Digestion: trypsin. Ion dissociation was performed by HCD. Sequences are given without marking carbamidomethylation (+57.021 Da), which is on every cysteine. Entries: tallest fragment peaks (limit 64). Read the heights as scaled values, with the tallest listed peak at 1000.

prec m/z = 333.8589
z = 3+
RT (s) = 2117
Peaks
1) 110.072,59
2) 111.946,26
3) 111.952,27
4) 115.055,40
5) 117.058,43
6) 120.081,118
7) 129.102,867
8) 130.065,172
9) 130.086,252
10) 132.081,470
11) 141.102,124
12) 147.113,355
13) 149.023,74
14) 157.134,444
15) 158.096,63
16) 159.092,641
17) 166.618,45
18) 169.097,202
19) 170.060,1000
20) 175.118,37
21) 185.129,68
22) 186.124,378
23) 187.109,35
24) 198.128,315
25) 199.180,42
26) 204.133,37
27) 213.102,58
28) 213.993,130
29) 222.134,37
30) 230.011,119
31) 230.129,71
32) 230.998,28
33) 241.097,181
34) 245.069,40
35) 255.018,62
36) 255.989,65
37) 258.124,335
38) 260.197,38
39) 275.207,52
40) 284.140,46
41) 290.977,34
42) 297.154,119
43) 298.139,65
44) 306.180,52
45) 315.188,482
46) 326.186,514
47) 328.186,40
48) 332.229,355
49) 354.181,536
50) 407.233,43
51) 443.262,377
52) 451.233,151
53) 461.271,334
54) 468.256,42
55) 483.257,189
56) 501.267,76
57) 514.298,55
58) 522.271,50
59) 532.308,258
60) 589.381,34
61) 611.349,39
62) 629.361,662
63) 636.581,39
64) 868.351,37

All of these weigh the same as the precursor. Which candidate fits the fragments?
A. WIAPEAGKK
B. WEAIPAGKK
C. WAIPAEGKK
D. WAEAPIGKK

C, namely WAIPAEGKK.

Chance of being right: 99%
Interpreted peaks: y(1)-H2O (129.102); y(6) (629.361); W immonium (159.092); y(6)++ (315.188); y(4)-H2O (443.262); y(3) (332.229); y(1) (147.113); b(2) (258.124); y(4) (461.271); y(5) (532.308); y(1)-NH3 (130.086); int. PAEGK (483.257); a(2) (230.129); int. PAE (298.139); y(5)-H2O (514.298); y(6)-H2O++ (306.180); y(2) (275.207); y(3)++ (166.618); b(4) (468.256); p-NH3+++ (328.186); y(6)-H2O (611.349); y(4)-H2O++ (222.134)